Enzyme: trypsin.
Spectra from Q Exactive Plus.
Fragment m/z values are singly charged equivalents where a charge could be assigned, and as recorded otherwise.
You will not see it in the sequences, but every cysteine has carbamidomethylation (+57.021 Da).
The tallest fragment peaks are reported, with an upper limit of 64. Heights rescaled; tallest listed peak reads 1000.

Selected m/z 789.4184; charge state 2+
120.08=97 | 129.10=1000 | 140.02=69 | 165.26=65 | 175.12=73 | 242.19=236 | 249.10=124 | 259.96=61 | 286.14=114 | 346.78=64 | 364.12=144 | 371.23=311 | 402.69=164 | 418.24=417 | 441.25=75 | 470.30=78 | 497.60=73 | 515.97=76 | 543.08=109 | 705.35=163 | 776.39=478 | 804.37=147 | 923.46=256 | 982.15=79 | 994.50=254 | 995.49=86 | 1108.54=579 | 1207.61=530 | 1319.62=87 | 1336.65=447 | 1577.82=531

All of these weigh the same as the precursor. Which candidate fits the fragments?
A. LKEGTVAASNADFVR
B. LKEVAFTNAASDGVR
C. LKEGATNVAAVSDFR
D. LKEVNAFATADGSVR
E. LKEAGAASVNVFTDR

D fits best.

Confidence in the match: firm
Ion assignments:
120.08 Imm-F
175.12 y1
242.19 b2
371.23 b3
418.24 y4
470.30 b4
705.35 y7
776.39 y8
923.46 y9
994.50 y10
1108.54 y11
1207.61 y12
1319.62 y13-NH3
1336.65 y13
1577.82 precursor